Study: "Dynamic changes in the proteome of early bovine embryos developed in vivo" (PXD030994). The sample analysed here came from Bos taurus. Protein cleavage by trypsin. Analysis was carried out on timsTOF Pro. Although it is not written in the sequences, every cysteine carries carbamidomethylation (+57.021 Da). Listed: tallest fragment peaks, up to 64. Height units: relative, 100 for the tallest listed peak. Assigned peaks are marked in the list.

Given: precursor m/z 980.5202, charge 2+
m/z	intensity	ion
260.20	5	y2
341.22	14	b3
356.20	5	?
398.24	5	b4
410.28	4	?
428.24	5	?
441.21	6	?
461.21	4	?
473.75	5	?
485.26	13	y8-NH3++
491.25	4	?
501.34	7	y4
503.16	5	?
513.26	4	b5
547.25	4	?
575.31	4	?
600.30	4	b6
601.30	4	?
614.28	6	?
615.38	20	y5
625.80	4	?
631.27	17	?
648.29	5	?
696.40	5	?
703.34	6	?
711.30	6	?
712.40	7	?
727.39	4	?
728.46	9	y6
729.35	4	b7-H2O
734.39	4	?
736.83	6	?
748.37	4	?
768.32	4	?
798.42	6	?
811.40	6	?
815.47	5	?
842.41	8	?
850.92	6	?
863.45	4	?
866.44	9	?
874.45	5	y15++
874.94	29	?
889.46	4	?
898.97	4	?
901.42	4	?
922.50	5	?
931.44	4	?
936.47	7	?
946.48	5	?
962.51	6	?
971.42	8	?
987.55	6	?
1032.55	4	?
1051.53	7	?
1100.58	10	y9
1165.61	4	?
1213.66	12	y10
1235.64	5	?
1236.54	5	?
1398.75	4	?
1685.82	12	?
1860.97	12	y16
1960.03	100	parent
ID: VLQGDSFLNEELNQLIK
Assignment confidence: almost certain, 99%
Monoisotopic mass: 1959.0313 Da
Explained intensity: 43%
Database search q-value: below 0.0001
From protein: Nucleolar complex protein 3 homolog (NOC3L, A0A3Q1NA56)
Protein positions: 762-778
Taxon: Bos taurus
Measured neutral mass: 1959.026 Da
Probable second peptide in the scan: ELLELEALSTAVESTGTAK/2 at m/z 981.51, with b6 727.39, b7 798.42, y9 863.45, y11 1051.53, y13 1235.64